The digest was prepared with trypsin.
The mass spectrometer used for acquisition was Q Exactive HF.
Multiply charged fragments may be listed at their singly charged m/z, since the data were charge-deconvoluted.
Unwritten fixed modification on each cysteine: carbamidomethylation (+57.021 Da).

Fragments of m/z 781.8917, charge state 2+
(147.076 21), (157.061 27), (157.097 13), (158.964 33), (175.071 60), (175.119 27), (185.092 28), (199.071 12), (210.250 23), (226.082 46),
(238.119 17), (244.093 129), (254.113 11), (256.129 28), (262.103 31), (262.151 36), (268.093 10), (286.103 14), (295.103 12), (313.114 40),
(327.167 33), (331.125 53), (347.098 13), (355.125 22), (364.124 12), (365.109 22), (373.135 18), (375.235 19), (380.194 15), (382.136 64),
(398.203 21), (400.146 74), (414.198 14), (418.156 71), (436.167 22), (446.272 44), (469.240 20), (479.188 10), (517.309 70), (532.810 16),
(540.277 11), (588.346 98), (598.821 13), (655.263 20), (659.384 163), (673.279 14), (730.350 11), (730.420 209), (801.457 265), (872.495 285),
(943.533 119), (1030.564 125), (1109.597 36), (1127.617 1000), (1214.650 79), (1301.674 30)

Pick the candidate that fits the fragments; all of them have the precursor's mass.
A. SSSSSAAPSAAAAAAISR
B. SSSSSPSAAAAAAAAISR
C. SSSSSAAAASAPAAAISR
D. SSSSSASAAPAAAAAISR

B, SSSSSPSAAAAAAAAISR. The b and y ion matches total 15 for A, 18 for B, 12 for C and 14 for D.

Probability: 99%
Marked peaks:
| m/z | ion |
|---|---|
| 147.076 | a2 |
| 157.061 | b2-H2O |
| 157.097 | int(SP-CO) |
| 175.071 | b2 |
| 175.119 | y1 |
| 185.092 | int(SP) |
| 238.119 | int(PSA-H2O) |
| 244.093 | b3-H2O |
| 256.129 | int(PSA) |
| 262.103 | b3 |
| 262.151 | y2 |
| 327.167 | int(PSAA) |
| 331.125 | b4-H2O |
| 375.235 | y3 |
| 398.203 | int(PSAAA) |
| 418.156 | b5-H2O |
| 436.167 | b5 |
| 446.272 | y4 |
| 469.240 | int(PSAAAA) |
| 517.309 | y5 |
| 588.346 | y6 |
| 598.821 | y14-H2O²⁺ |
| 659.384 | y7 |
| 673.279 | b8-H2O |
| 730.420 | y8 |
| 801.457 | y9 |
| 872.495 | y10 |
| 943.533 | y11 |
| 1030.564 | y12 |
| 1109.597 | y13-H2O |
| 1127.617 | y13 |
| 1214.650 | y14 |
| 1301.674 | y15 |